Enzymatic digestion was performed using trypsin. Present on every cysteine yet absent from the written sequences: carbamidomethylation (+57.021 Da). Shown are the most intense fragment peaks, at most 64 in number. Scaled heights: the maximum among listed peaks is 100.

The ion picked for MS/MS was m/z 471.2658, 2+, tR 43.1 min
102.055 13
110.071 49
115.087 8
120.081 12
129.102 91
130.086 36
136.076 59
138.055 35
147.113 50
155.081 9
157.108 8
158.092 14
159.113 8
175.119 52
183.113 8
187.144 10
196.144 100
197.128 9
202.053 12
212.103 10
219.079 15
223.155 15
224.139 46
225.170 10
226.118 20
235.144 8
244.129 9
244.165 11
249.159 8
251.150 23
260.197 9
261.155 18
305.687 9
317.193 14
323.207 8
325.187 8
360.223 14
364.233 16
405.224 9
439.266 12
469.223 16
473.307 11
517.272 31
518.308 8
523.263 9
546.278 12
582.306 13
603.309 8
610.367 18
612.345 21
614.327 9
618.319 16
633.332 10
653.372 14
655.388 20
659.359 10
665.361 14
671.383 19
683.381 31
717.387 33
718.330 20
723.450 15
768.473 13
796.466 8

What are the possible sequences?
SMLHIVNK
Match confidence: 99%

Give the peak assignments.
imm. H: 110.071
y(1)-H2O: 129.102
y(1)-NH3: 130.086
y(1): 147.113
b(2): 219.079
y(2)-NH3: 244.129
y(2): 261.155
y(5)^2+: 305.687
y(3): 360.223
int. LHI: 364.233
b(4): 469.223
y(4): 473.307
b(5): 582.306
y(5): 610.367
y(6): 723.450

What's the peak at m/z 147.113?
m/z 147.113 = y(1); the last residue (K), charge 1+.

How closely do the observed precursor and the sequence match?
The calculated m/z is 471.2655, so the error is +0.7 ppm.

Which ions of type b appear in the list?
b2, b4 and b5.